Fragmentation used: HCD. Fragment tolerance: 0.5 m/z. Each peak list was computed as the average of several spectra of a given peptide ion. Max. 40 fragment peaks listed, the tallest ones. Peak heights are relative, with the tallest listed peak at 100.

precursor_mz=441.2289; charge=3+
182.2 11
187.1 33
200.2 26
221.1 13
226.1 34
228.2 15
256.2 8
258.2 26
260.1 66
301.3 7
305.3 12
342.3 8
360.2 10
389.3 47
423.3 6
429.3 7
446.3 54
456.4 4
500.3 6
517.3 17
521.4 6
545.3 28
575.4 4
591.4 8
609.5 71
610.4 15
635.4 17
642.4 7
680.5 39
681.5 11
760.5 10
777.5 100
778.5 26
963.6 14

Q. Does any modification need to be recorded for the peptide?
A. No, none.

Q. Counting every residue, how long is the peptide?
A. The peptide has 11 residues.

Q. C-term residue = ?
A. That is lysine (K).

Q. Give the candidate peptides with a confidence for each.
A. MQVWPAYGNKK
Confidence: 99%
Alternatives: -

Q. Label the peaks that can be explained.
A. 389.3 is y3, 446.3 is y4, 609.5 is y5, 305.3 is y5 2+, 680.5 is y6, 777.5 is y7, 963.6 is y8, 545.3 is b4, 642.4 is b5, 258.2 is y2-NH3, 429.3 is y4-NH3, 591.4 is y5-H2O, 760.5 is y7-NH3, 342.3 is b3-NH3, 517.3 is a4, 260.1 is b2 or y7 3+, 610.4 is y5 isotope, 681.5 is y6 isotope, 778.5 is y7 isotope

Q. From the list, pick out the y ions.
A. y3, y4, y5, y6, y7 and y8.